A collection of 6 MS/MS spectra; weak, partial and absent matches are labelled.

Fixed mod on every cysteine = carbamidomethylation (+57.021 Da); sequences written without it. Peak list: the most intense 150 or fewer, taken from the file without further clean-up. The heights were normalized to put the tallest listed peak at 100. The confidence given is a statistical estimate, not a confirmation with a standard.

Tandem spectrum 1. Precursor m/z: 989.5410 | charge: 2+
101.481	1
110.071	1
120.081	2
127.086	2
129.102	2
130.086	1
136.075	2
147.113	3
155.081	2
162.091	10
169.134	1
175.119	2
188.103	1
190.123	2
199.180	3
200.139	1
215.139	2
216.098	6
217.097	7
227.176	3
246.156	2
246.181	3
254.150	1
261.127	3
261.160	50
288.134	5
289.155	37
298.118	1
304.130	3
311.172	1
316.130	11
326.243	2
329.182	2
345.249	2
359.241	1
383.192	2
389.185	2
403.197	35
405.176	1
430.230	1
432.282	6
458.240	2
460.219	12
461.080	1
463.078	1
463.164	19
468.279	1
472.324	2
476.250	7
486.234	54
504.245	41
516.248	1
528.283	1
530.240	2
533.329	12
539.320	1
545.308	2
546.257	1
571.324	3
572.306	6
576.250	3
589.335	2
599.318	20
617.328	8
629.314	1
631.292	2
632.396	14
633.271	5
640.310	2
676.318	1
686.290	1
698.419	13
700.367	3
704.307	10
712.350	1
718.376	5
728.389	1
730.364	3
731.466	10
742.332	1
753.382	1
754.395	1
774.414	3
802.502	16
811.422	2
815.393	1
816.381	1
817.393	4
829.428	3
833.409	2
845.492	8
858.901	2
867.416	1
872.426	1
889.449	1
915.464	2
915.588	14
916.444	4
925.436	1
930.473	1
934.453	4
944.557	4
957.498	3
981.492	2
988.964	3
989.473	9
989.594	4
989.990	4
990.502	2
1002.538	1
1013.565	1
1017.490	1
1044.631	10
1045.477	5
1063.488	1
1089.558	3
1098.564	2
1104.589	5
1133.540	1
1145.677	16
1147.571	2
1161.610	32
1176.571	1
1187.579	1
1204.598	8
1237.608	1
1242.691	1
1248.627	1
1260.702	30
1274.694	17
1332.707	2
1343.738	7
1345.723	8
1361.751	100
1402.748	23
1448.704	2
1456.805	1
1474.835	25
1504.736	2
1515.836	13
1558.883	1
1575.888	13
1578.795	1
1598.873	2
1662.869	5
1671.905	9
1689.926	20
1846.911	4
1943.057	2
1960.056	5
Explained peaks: y(1) +K 147.113 | y(2) +V 246.181 | y(3) +V 345.249 | y(4) +S 432.282 | y(5) +T 533.329 | y(6) +V 632.396 | y(7) +V 731.466 | y(8) +A 802.502 | y(9) +L 915.588 | y(10) +E 1044.631 | y(11) +T 1145.677 | y(12) +D 1260.702 | y(13) +T 1361.751 | y(14) +L 1474.835 | y(15) +T 1575.888 | y(16) +N 1689.926 | b(2) +(+26)-VY 289.155 | b(3) +N 403.197 | b(4) +T 504.245 | b(5) +L 617.328 | b(6) +T 718.376 | b(7) +D 833.409 | b(8) +T 934.453 | b(9) +E 1063.488 | b(10) +L 1176.571 | y(1)-18 129.102 | y(1)-17 130.086 | y(12)-18 1242.691 | y(13)-18 1343.738 | y(16)-18 1671.905 | b(4)-18 486.234 | b(5)-18 599.318 | b(6)-18 700.367 | b(7)-18 815.393 | b(7)-17 816.381 | b(8)-18 916.444 | b(9)-18 1045.477 | a(2) 261.160 | a(4) 476.250 | a(5) 589.335 | int(NT-28) 188.103 | int(TL) 215.139 | int(NT) 216.098 | int(NTL-18) 311.172 | int(NTL) 329.182 | int(NTLT) 430.230 | immonium Y 136.075
Best hit: (+26)-VYNTLTDTELAVVTSVVK
ID confidence: 85%

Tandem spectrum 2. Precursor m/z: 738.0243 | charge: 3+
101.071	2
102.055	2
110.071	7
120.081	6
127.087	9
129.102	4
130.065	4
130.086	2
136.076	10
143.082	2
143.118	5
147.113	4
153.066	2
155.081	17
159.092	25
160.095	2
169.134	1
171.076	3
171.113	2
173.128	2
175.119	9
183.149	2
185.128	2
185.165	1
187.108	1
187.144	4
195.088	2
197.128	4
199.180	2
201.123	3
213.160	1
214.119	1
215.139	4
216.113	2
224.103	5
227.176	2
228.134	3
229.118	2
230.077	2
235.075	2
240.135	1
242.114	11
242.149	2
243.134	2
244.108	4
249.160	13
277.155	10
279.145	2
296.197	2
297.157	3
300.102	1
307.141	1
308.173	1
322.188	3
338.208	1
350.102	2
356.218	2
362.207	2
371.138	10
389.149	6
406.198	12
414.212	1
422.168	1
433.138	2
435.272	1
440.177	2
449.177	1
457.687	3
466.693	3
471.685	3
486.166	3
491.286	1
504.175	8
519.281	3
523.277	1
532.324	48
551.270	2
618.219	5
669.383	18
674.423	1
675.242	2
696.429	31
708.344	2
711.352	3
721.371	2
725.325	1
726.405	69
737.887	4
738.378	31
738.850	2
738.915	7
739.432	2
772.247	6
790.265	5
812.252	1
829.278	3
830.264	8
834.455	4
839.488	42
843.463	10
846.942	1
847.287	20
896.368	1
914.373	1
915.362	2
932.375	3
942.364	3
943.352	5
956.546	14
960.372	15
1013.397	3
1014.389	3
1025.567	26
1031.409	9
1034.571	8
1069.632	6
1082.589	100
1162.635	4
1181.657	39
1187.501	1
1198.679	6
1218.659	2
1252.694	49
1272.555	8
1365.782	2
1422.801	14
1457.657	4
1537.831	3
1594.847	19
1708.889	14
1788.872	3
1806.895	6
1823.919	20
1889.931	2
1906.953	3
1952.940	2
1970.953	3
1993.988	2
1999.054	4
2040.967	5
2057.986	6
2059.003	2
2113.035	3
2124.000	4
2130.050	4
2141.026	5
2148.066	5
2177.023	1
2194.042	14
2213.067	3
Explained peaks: y(1) +R 175.119 | y(2) +F 322.188 | y(3) +I 435.272 | y(4) +P 532.324 | y(5) +H 669.383 | y(6) +G 726.405 | y(7) +L 839.488 | y(8) +W 1025.567 | y(9) +G 1082.589 | y(10) +V 1181.657 | y(11) +A 1252.694 | y(12) +I 1365.782 | y(13) +G 1422.801 | y(14) +D 1537.831 | y(15) +G 1594.847 | y(16) +N 1708.889 | y(17) +D 1823.919 | y(18) +M(ox) 1970.953 | y(19) +S 2057.986 | b(2) +(+26)-AG 155.081 | b(3) +S 242.114 | b(4) +M(ox) 389.149 | b(5) +D 504.175 | b(6) +N 618.219 | b(7) +G 675.242 | b(8) +D 790.265 | b(9) +G 847.287 | b(10) +I 960.372 | b(11) +A 1031.409 | b(13) +VG 1187.501 | y(17)-17 1806.895 | y(18)-64 1906.953 | y(18)-18 1952.940 | y(19)-64 1993.988 | y(19)-17 2040.967 | b(3)-18 224.103 | b(4)-18 371.138 | b(5)-64 440.177 | b(5)-18 486.166 | b(9)-18 829.278 | b(9)-17 830.264 | b(10)-64 896.368 | b(10)-18 942.364 | b(10)-17 943.352 | b(11)-18 1013.397 | b(11)-17 1014.389 | a(2) 127.087 | a(3) 214.119 | a(10) 932.375 | int(GI-28) 143.118 | int(GI) 171.113 | int(IA) 185.128 | int(GH) 195.088 | int(GW-28) 216.113 | int(AVG) 228.134 | int(DN) 230.077 | int(SM(ox)) 235.075 | int(GIA) 242.149 | int(GW) 244.108 | int(LGH) 308.173 | int(SM(ox)D) 350.102 | int(AVGW) 414.212 | immonium H 110.071 | immonium F 120.081 | immonium W 159.092 | immonium W iso1 160.095 | y(19) iso1 2059.003
Best hit: (+26)-AGSM(ox)DNGDGIAVGWLGHPIFR
ID confidence: 80%

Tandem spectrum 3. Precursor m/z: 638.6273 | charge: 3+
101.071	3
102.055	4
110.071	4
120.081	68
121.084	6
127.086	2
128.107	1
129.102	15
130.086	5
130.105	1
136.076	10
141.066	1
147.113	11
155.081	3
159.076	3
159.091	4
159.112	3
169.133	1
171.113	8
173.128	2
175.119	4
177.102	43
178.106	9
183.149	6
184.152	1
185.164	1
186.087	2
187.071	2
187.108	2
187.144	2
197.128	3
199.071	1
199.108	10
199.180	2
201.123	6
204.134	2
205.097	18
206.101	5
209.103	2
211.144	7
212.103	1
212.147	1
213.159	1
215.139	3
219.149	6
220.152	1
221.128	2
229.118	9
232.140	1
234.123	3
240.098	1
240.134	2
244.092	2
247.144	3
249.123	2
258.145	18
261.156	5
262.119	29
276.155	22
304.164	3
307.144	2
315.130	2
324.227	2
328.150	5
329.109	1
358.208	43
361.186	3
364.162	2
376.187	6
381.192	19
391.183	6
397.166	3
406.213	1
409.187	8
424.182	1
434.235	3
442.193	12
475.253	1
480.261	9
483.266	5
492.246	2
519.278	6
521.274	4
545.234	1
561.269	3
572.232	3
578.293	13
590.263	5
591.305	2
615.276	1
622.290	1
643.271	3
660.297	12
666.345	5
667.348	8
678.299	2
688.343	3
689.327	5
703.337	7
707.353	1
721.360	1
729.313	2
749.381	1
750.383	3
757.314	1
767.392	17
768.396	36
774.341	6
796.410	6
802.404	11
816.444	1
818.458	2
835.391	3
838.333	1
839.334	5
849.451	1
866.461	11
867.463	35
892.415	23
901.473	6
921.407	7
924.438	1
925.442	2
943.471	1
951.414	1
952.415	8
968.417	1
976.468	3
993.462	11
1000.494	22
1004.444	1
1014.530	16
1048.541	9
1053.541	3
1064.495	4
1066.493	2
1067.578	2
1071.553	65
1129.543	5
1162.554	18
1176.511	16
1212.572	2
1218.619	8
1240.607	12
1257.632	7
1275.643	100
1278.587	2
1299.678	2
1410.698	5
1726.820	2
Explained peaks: y(1) +K 147.113 | y(2) +G 204.134 | y(3) +G 261.156 | y(4) +P 358.208 | y(5) +Y 521.274 | y(6) +G 578.293 | y(8) +EQ 835.391 | y(9) +G 892.415 | y(10) +T 993.462 | b(2) +(+26)-TA 199.108 | b(3) +E 328.150 | b(4) +N 442.193 | b(6) +FA 660.297 | b(7) +N 774.341 | b(8) +F 921.407 | y(1)-18 129.102 | y(1)-17 130.086 | y(2)-17 187.108 | y(6)-17 561.269 | y(7)-17 689.327 | b(4)-18 424.182 | b(5)-17 572.232 | b(6)-17 643.271 | b(7)-17 757.314 | b(9)-18 1004.444 | a(2) 171.113 | int(PGG) 212.103 | int(AEN) 315.130 | immonium Q 101.071 | immonium E 102.055 | immonium F 120.081 | immonium Y 136.076 | immonium F iso1 121.084 | y(1)-18 iso1 130.105
Best hit: (+26)-TAENFANFTGEQGYPGGK
ID confidence: 80%

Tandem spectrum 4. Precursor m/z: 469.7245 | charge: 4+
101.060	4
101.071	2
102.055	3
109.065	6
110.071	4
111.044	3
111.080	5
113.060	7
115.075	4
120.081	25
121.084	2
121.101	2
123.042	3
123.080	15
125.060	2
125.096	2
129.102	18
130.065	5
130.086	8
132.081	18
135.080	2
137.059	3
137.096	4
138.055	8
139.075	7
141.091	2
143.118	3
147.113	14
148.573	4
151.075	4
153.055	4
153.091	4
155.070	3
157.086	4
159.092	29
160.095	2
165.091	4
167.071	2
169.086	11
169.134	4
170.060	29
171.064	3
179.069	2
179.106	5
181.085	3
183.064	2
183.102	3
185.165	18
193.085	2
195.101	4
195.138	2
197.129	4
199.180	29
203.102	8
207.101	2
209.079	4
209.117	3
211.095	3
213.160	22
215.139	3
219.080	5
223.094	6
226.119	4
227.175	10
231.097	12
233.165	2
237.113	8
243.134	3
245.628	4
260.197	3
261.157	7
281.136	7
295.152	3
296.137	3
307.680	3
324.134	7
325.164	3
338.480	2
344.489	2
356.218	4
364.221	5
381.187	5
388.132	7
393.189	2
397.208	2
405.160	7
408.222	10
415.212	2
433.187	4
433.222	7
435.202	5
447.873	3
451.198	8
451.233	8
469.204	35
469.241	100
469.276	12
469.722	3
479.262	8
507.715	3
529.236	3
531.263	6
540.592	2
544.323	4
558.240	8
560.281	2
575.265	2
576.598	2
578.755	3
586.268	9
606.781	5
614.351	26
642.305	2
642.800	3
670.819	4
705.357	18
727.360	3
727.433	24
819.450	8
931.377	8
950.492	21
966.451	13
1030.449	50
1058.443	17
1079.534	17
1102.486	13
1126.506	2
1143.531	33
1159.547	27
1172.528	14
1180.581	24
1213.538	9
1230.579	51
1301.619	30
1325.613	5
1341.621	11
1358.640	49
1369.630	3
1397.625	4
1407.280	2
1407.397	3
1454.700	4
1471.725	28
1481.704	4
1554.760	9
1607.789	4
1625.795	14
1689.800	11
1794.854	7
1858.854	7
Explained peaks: none made
Best hit: no confident match

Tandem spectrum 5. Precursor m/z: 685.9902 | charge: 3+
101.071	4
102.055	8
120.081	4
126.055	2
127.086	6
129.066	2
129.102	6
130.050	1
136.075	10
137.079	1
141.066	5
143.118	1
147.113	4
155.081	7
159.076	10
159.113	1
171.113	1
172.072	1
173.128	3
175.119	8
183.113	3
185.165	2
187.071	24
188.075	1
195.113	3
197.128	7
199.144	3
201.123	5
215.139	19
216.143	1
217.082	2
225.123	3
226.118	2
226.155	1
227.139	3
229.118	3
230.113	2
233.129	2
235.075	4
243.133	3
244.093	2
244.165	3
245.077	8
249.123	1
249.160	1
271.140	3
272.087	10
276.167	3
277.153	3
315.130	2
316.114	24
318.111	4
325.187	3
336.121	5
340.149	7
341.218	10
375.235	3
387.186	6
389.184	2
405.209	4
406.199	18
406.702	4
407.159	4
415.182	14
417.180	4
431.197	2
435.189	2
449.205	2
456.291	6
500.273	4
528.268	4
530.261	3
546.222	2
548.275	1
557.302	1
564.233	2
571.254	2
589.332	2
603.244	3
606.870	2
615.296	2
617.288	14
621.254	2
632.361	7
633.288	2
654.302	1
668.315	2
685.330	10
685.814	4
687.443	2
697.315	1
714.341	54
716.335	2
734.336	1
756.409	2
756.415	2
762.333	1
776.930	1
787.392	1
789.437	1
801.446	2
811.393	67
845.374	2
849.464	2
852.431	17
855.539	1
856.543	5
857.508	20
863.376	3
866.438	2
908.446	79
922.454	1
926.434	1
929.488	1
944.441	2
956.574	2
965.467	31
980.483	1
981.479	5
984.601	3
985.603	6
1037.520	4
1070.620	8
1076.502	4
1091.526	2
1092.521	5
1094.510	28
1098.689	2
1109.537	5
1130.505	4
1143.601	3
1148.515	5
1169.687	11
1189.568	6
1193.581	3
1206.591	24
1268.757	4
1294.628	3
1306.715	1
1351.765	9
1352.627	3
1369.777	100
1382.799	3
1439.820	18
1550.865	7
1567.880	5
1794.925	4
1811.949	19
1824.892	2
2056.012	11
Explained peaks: y(1) +R 175.119 | y(3) +E(me)S 405.209 | y(5) +PD 617.288 | y(6) +P 714.341 | y(7) +P 811.393 | y(7)^2+ 406.199 | y(8) +P 908.446 | y(9) +G 965.467 | y(10) +E 1094.510 | y(11) +V 1193.581 | y(12) +T 1294.628 | b(2) +GE 187.071 | b(3) +E 316.114 | b(4) +V 415.182 | b(5) +I 528.268 | b(6) +S 615.296 | b(7) +M(ox) 762.333 | b(8) +T 863.376 | b(11) +VEG 1148.515 | y(6)-17 697.315 | y(10)-18 1076.502 | y(17)-18^2+ 926.434 | b(8)-18 845.374 | b(9)-18 944.441 | b(11)-18 1130.505 | a(2) 159.076 | a(4) 387.186 | a(5) 500.273 | a(7) 734.336 | int(GP-28) 127.086 | int(GP) 155.081 | int(IS-28) 173.128 | int(IS-18) 183.113 | int(PP) 195.113 | int(IS) 201.123 | int(EV) 229.118 | int(SM(ox)) 235.075 | int(SM(ox)T-18) 318.111 | int(SM(ox)T) 336.121 | int(SM(ox)TV) 435.189 | int(ISM(ox)T) 449.205 | immonium E 102.055 | b(2) iso1 188.075 | y(7)^2+ iso1 406.702
Best hit: GEEVISM(ox)TVEGPPPPDE(me)SR
ID confidence: 65%

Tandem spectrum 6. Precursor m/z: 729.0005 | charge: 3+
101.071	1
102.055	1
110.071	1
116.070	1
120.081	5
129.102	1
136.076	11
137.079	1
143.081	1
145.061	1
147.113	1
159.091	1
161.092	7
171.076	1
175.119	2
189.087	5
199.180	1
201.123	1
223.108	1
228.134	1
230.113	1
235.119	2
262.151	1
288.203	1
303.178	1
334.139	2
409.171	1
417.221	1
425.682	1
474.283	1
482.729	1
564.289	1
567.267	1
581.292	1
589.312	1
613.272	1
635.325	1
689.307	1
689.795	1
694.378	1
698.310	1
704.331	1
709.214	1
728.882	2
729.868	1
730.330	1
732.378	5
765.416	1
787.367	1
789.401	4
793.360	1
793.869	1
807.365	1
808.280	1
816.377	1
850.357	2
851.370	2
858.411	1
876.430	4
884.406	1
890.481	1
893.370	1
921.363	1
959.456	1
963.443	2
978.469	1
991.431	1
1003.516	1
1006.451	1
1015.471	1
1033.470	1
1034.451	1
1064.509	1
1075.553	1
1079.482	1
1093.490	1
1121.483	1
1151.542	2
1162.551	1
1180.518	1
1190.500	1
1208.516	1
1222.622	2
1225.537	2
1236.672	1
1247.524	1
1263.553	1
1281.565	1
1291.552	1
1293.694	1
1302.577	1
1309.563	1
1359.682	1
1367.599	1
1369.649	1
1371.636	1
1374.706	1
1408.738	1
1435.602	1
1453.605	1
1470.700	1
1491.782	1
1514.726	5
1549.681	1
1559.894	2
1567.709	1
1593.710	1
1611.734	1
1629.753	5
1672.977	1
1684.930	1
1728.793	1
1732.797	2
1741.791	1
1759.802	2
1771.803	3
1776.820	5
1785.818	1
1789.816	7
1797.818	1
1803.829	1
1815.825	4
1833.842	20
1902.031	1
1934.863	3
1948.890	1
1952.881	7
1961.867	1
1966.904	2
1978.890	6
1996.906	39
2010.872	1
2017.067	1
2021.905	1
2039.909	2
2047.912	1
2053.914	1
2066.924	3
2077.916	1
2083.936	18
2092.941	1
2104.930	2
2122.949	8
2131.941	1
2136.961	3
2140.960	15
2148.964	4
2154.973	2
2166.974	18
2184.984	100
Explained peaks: y(1) +R 175.119 | y(3) +AG 303.178 | y(4) +N 417.221 | y(5) +F 564.289 | y(6) +A 635.325 | y(7) +P 732.378 | y(8) +G 789.401 | y(9) +S 876.430 | y(11) +ST 1064.509 | y(12) +S 1151.542 | y(16) 1629.753 | y(17) +F 1776.820 | y(18) +G 1833.842 | y(19) +Y 1996.906 | y(20) +S 2083.936 | b(2) +TS 189.087 | b(4) +YG 409.171 | b(6) +FD(ca) 709.214 | b(7) +V 808.280 | b(8) +L 921.363 | b(9) +L 1034.451 | b(10) +S 1121.483 | b(11) +S 1208.516 | b(12) +T 1309.563 | b(14) +SG 1453.605 | b(20) 2010.872 | y(12)-18^2+ 567.267 | y(16)-18 1611.734 | y(17)-17 1759.802 | y(18)-18 1815.825 | y(19)-18 1978.890 | y(20)-17 2066.924 | y(20)-18^2+ 1033.470 | b(2)-18 171.076 | b(3)-18 334.139 | b(11)-18 1190.500 | b(12)-18 1291.552 | b(14)-18 1435.602 | a(2) 161.092 | a(8) 893.370 | a(9) 1006.451 | a(10) 1093.490 | a(11) 1180.518 | a(12) 1281.565 | precursor 2184.984 | int(SG) 145.061 | int(LS) 201.123 | immonium F 120.081 | immonium Y 136.076 | immonium Y iso1 137.079
Best hit: TSYGFDVLLSSTSGPAFNAGR and a calcium ion in place of two protons (+37.947 Da), position not fixed by the fragments
ID confidence: 90%

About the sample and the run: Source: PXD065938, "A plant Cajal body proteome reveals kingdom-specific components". The sample analysed here came from Nicotiana benthamiana. Formaldehyde-fixed leaves; FANS then FAPS of CoilinA-GFP particles, ultracentrifugation; or TurboID biotin labelling with streptavidin enrichment. SDS-PAGE in-gel digestion, C18 StageTips; nanoLC-MS/MS on Exploris 480 (top20 HCD) or Q Exactive HF (top7). The peptides come from proteins digested with trypsin. Charge deconvolution was applied to those fragments whose charge was readable.